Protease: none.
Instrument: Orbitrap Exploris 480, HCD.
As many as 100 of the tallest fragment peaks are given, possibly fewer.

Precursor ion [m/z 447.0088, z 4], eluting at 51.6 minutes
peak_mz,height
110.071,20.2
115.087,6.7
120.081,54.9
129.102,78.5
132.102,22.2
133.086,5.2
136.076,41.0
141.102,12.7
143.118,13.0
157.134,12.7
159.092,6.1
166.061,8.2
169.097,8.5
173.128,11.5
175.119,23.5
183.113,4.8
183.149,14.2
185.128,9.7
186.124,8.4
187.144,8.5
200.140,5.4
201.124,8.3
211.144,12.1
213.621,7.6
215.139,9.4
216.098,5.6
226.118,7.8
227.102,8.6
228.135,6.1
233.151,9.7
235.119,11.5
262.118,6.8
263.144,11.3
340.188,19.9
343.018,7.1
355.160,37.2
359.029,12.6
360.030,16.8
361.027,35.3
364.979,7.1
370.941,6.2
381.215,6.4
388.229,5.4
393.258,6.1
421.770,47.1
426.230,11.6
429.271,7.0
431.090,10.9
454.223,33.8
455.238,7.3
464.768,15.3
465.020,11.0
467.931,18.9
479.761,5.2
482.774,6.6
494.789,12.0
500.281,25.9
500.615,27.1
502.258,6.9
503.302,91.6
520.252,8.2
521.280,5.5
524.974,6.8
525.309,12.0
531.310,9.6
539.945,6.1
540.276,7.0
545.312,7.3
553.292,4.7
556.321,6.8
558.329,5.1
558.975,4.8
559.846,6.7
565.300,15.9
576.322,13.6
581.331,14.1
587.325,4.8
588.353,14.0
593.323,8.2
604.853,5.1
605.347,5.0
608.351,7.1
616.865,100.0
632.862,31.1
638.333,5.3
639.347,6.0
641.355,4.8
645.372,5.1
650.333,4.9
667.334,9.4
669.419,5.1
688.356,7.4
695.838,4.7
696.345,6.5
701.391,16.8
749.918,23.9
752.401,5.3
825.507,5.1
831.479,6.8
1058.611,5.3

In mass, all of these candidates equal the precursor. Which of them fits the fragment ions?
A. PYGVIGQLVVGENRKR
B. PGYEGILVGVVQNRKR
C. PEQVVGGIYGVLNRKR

Candidate C.

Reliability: 0.99
Identified fragments: 175.119 = y1, 393.258 = y6^2+, 421.770 = y7^2+, 503.302 = y8^2+, 559.846 = y9^2+, 588.353 = y10^2+, 616.865 = y11^2+, 227.102 = b2, 355.160 = b3, 454.223 = b4, 553.292 = b5, 667.334 = b7, 556.321 = y4-NH3, 669.419 = y5-NH3, 825.507 = y7-NH3, 494.789 = y8-NH3^2+, 608.351 = y11-NH3^2+, 639.347 = a7, 228.135 = int. GGI, 136.076 = Imm-Y